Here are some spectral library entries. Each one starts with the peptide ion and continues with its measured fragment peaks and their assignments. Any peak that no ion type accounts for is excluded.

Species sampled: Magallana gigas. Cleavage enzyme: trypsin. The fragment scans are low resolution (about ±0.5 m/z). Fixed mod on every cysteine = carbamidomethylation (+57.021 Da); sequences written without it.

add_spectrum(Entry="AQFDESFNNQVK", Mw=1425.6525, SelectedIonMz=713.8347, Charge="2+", mz=[704.65, 1227.59, 836.40, 1228.57, 614.15, 749.42, 1080.42, 602.39, 965.42, 837.47, 678.36, 1081.49, 1280.64, 1281.58, 591.25, 966.51, 488.35, 1263.59, 939.49, 807.31, 563.23, 750.49], RelativeIntensity=[999, 850, 588, 370, 356, 343, 310, 273, 273, 234, 230, 186, 182, 178, 174, 152, 140, 137, 134, 129, 121, 112], ann=["precursor-H2O++", "y10+", "y7+", "y10+ 13C", "y10++", "y6+", "y9+", "y5+", "y8+", "y7+ 13C", "b6+ or y11++", "y9+ 13C", "b11+", "b11+ 13C", "b5+", "y8+ 13C", "y4+", "b11-NH3+", "b8+", "b7-H2O+", "a5+", "y6+ 13C"])
Confidence: 99%

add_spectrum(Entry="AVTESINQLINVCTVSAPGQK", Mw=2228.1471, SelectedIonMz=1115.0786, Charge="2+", mz=[947.44, 1160.51, 1282.71, 587.30, 429.34, 1161.56, 1642.91, 1283.68, 1643.96, 1273.71, 1069.56, 1800.95, 1801.93, 948.46, 1274.62, 1386.77, 1070.56, 1782.84, 956.54, 1051.70, 1046.56, 1625.81, 1387.84, 1265.68, 500.31, 1079.51, 588.32, 430.35, 1624.81, 1514.70, 1730.95, 1183.66, 957.61, 787.51, 1047.50, 1264.75, 939.49, 938.51, 1730.01, 686.51], RelativeIntensity=[999, 784, 602, 599, 572, 521, 356, 347, 345, 338, 323, 322, 306, 293, 254, 246, 212, 203, 201, 198, 186, 184, 151, 148, 139, 137, 136, 130, 124, 121, 112, 106, 105, 104, 99, 98, 91, 91, 91, 89], ann=["y9+", "y11+", "b12+", "y6+", "y4+", "y11+ 13C", "b15+", "b12+ 13C", "b15+ 13C", "y12+", "b10+", "b17+", "b17+ 13C", "y9+ 13C", "y12+ 13C", "y13+", "b10+ 13C", "b17-H2O+", "b9+", "b10-H2O+", "y10+", "b15-NH3+", "y13+ 13C", "b12-NH3+", "y5+", "y20++", "y6+ 13C", "y4+ 13C", "b15-H2O+", "y14+", "b16+ 13C", "b11+", "b9+ 13C", "y8+", "y10+ 13C", "b12-H2O+", "b9-NH3+", "b9-H2O+", "b16+", "y7+"])
Confidence: 99%

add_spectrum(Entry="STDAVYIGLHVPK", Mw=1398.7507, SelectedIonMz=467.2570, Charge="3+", mz=[461.56, 606.64, 549.06, 513.64, 456.28, 189.13, 650.48], RelativeIntensity=[999, 973, 106, 97, 88, 51, 42], ann=["precursor-H2O+++", "y11++", "y10++", "y9++", "b5-H2O+", "b2+", "y6+"])
Confidence: 85%

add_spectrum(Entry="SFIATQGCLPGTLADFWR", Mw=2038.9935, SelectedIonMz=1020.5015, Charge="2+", mz=[1062.52, 1063.51, 978.46, 960.39, 1392.65, 979.47, 1175.60, 1393.63, 694.30, 623.31, 1176.64, 807.44, 865.41, 1335.68, 508.27, 903.41, 1520.75, 1417.75, 1044.55, 1336.64, 1233.52, 695.34, 1011.65, 1234.65, 631.32, 965.47, 1532.82, 630.37, 950.54, 502.29, 1621.86, 1622.86, 1329.57, 624.34], RelativeIntensity=[999, 486, 266, 221, 162, 141, 140, 123, 108, 101, 77, 72, 61, 60, 55, 53, 50, 48, 44, 39, 39, 38, 37, 37, 37, 34, 32, 30, 30, 29, 26, 26, 25, 25], ann=["y9+", "y9+ 13C", "b9+", "b9-H2O+", "y12+", "b9+ 13C", "y10+", "y12+ 13C", "y5+", "y4+", "y10+ 13C", "y6+", "b8+", "y11+", "y3+", "y16++", "y13+", "b14+", "y9-H2O+", "y11+ 13C", "b12+", "y5+ 13C", "precursor-H2O++", "b12+ 13C", "b6-NH3+", "y8+", "b15+", "b6-H2O+", "a9+", "b5-H2O+", "y14+", "y14+ 13C", "b13-NH3+", "y4+ 13C"])
Confidence: 99%